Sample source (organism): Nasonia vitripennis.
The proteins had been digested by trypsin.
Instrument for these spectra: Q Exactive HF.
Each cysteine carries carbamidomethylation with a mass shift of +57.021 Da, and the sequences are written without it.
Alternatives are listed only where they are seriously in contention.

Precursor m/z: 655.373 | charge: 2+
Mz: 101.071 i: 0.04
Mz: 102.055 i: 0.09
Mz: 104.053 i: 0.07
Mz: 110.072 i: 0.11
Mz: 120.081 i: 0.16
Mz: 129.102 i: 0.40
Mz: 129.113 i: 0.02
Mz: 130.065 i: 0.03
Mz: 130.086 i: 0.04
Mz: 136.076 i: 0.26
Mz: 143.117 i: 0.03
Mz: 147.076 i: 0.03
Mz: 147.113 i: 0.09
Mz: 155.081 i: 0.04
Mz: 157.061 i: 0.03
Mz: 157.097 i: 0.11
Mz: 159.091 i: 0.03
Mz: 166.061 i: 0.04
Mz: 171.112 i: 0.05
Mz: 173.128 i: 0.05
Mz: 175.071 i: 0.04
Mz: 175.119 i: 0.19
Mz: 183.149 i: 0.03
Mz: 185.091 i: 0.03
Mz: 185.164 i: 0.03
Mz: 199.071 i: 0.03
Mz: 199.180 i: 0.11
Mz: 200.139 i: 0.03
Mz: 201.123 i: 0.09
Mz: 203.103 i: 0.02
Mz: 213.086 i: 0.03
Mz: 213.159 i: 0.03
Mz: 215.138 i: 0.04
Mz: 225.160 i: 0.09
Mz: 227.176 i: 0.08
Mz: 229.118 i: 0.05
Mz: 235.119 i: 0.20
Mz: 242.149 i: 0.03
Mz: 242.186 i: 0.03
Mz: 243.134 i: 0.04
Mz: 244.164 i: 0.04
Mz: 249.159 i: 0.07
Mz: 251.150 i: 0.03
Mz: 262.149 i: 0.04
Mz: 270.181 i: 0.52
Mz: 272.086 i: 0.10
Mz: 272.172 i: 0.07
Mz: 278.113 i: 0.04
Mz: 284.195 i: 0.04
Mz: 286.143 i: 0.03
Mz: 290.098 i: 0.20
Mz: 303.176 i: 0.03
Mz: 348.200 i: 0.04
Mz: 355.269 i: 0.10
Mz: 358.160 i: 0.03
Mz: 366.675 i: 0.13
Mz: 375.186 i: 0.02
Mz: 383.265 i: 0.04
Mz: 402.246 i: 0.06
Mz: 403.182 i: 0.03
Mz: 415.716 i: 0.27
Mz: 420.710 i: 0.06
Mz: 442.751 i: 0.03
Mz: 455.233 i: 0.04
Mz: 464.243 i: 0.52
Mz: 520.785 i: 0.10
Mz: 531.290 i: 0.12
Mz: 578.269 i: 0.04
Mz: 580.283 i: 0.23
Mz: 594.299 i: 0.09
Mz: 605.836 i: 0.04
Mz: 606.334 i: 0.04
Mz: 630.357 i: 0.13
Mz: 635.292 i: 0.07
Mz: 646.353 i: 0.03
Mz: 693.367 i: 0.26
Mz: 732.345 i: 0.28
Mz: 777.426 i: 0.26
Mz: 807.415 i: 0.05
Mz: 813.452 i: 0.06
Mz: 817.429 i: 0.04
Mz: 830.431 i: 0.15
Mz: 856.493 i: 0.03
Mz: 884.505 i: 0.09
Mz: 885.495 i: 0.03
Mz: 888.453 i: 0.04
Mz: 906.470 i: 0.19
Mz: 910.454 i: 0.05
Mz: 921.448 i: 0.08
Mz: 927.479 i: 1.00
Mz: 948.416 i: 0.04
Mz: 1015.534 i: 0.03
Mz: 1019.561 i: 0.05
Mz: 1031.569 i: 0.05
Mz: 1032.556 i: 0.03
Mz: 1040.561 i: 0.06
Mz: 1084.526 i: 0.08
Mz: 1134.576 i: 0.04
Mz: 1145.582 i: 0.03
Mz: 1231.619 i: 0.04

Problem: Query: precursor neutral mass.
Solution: 1308.731 Da, obtained as 2 × (m/z − 1.00728).

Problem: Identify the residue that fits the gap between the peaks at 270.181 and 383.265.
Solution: Delta = 113.084; match: leucine or isoleucine (L/I) (residue mass 113.084).

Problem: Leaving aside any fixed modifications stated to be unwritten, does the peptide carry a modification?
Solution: Nope.

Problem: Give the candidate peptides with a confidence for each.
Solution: VGILPHLGSNFR (99%)

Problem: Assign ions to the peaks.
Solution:
- 110.072: imm. H
- 120.081: imm. F
- 129.102: a2
- 129.113: imm. R
- 143.117: internal GI-28
- 157.097: b2
- 171.112: internal GI
- 175.119: y1
- 199.180: internal IL-28
- 227.176: internal IL
- 235.119: internal PH
- 242.186: a3
- 251.150: internal HL
- 270.181: b3
- 284.195: internal GIL
- 348.200: internal LPH
- 355.269: a4
- 383.265: b4
- 415.716: y7(2+)
- 455.233: y8-18(2+)
- 464.243: y8(2+)
- 520.785: y9(2+)
- 580.283: y5
- 605.836: y11(2+)
- 606.334: y11(2+) M+1
- 693.367: y6
- 830.431: y7
- 910.454: y8-17
- 927.479: y8
- 1040.561: y9